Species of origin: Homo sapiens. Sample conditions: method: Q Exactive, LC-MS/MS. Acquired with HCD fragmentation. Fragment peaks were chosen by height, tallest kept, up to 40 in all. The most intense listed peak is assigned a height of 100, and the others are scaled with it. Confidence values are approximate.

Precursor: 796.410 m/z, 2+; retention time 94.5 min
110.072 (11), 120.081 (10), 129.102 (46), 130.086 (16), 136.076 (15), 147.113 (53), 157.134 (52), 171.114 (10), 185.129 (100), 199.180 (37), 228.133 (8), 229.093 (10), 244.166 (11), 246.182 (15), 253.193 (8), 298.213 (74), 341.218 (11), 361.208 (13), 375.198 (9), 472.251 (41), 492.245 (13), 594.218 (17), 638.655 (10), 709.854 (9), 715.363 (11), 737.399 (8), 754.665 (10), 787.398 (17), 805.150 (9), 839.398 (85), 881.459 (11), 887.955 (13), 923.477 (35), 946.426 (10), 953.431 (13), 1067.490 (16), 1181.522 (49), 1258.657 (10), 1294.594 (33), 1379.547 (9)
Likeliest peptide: AIILNNNPSYMDVK, 99%
PTMs: none; Molecular formula: C70H114N18O22S; Calculated monoisotopic mass: 1590.8076 Da; Protein match: Microsomal triglyceride transfer protein large subunit (MTTP, P55157); Location: 545-558; Organism: Homo sapiens; Observed mass: 1590.805 Da
Explained peaks: 147.113: y1+ | 246.182: y2+ | 361.208: y3+ | 492.245: y4+ | 839.398: y7+ | 953.431: y8+ | 1067.490: y9+ | 1181.522: y10+ | 185.129: b2+ | 298.213: b3+ | 129.102: y1-H2O+ | 130.086: y1-NH3+ | 157.134: a2+ | 787.398: parent-H2O++ | 228.133: LN internal | 229.093: NN internal | 341.218: ILN internal | 136.076: imm(Y)